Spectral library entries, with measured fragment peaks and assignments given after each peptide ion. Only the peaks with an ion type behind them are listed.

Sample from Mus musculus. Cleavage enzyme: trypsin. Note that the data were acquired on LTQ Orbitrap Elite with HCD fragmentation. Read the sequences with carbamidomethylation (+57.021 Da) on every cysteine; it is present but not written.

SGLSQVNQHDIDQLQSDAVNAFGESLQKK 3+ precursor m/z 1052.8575
120.080:208 "immonium F"
129.102:999 "y1-H2O"
147.112:211 "y1"
258.144:131 "b3"
275.209:172 "y2"
345.177:231 "b4"
357.176:161 "int. IDQ"
473.234:148 "b5"
504.278:185 "y9++"
572.305:171 "b6"
603.376:263 "y5"
610.833:143 "y11++"
711.831:208 "b13++"
712.327:250 "b13++ 13C"
747.387:147 "y14++"
768.372:328 "b14++"
789.443:412 "y7"
832.400:190 "b15++"
933.444:230 "b17++"
936.509:603 "y8"
1007.547:338 "y9"
1047.174:205 "p-NH3+++"
1047.512:738 "p-NH3+++ 13C"
1066.488:201 "b10"
1103.582:170 "y10-H2O"
1104.591:191 "y10-H2O 13C"
1121.591:935 "y10"
1220.651:376 "y11"
1291.687:274 "y12"
1294.614:320 "b12"
1406.694:299 "y25++"
1493.740:339 "y14"
1535.732:279 "b14"
1604.771:221 "y15-NH3"
Estimated probability: 99%

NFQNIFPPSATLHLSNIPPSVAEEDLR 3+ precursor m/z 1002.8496
120.080:104 "immonium F"
175.119:87 "y1"
200.139:37 "int. NI-CO"
228.134:48 "int. NI"
234.123:204 "a2"
243.109:138 "int. QN"
251.148:33 "int. LH"
262.118:138 "b2"
276.134:41 "int. FQ"
288.203:359 "y2"
353.182:43 "int. PPSA"
356.192:96 "int. QNI"
373.153:64 "b3-NH3"
375.201:46 "int. NIF"
390.177:264 "b3"
487.193:94 "b4-NH3"
504.220:237 "b4"
532.272:56 "y4"
556.783:158 "y10++"
567.313:41 "int. PPSATL"
589.312:81 "a5"
600.279:114 "b5-NH3"
617.303:201 "b5"
732.347:40 "y6"
747.346:99 "b6-NH3"
764.366:44 "b6"
838.929:33 "y15++"
918.455:35 "y8"
1015.507:93 "y9"
1073.554:95 "y20++"
1094.549:45 "y10-H2O"
1095.535:39 "y10-NH3"
1112.555:980 "y10"
1113.087:66 "y21-H2O++"
1122.085:999 "y21++"
1187.114:64 "y22-NH3++"
1195.618:337 "y22++"
1225.640:83 "y11"
1309.182:51 "y24++"
1339.683:72 "y12"
1426.714:223 "y13"
1539.792:98 "y14"
1676.860:120 "y15"
Estimated probability: 99%

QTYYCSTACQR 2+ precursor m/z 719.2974
133.042:46 "immonium C(cam)"
136.076:999 "immonium Y"
175.119:191 "y1"
202.119:140 "a2"
212.102:242 "b2-H2O"
230.114:227 "b2"
303.177:97 "y2"
375.165:177 "b3-H2O"
393.178:115 "b3"
463.208:135 "y3"
534.244:171 "y4"
635.292:269 "y5"
710.291:458 "p-H2O++"
722.325:698 "y6"
882.356:837 "y7"
1045.419:554 "y8"
1208.481:561 "y9"
Estimated probability: 99%

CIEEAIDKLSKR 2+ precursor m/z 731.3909
133.043:89 "a1"
173.092:48 "int. EA-CO"
175.119:281 "y1"
183.077:33 "int. EA-H2O"
201.087:85 "int. EA"
215.139:55 "int. IE-CO"
243.135:63 "int. IE"
246.127:999 "a2"
274.122:300 "b2"
303.213:36 "y2"
330.129:37 "int. EEA"
390.246:96 "y3"
403.164:159 "b3"
443.214:46 "int. IEEA"
503.330:77 "y4"
532.204:66 "b4"
585.824:49 "y10-H2O++"
586.327:49 "y10-H2O++ 13C"
594.829:62 "y10++"
603.240:75 "b5"
631.425:297 "y5"
651.376:43 "y11++"
722.878:193 "p-NH3++"
746.451:233 "y6"
859.534:220 "y7"
930.572:255 "y8"
1059.613:247 "y9"
1170.648:85 "y10-H2O"
1171.640:87 "y10-NH3"
1188.656:393 "y10"
Estimated probability: 99%